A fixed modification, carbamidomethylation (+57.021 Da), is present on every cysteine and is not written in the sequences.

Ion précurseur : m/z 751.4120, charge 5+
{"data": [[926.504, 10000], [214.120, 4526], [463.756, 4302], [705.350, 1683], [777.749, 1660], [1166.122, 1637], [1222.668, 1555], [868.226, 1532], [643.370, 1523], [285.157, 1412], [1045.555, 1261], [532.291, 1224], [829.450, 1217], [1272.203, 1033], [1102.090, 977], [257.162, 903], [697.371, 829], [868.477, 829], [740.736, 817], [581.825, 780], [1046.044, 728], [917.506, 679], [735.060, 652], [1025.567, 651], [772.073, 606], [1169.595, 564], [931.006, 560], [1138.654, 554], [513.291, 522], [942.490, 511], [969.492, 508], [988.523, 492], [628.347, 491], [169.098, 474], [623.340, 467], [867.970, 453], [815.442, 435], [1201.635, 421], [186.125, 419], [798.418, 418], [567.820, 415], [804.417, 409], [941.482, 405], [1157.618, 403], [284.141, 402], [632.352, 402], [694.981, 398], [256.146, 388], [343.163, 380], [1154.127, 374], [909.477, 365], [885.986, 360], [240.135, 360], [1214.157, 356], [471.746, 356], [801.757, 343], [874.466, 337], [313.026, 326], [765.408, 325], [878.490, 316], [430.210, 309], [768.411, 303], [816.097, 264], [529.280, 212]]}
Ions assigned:
* 926.50 = y7
* 214.12 = b3
* 463.76 = y7^2
* 643.37 = y5
* 285.16 = b4
* 1045.56 = y17-17^2
* 829.45 = y6
* 257.16 = a4
* 581.83 = b12^2
* 1025.57 = y8
* 1138.65 = y9
* 513.29 = y8^2
* 628.35 = internal-PGFQVV
* 169.10 = internal-AP
* 815.44 = b17-17^2
* 186.13 = a3
* 284.14 = internal-PW
* 256.15 = internal-PW-28
* 343.16 = internal-LDN
* 1154.13 = y19^2
* 909.48 = y7-17
* 430.21 = internal-PGFQ
* 529.28 = internal-PGFQV
Sequence: GGVAPGFQVVHLNAVTVDNRLDNLQLVPWGWRPK, 90%
Theoretical neutral mass: 3752.0063 Da; Mass error: +4.6 ppm; Share of listed intensity explained: 54%; Bonds covered: 9 of 33

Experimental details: The sample originates from Homo sapiens. Enzymatic digestion was performed using trypsin. Fragmentation method: HCD.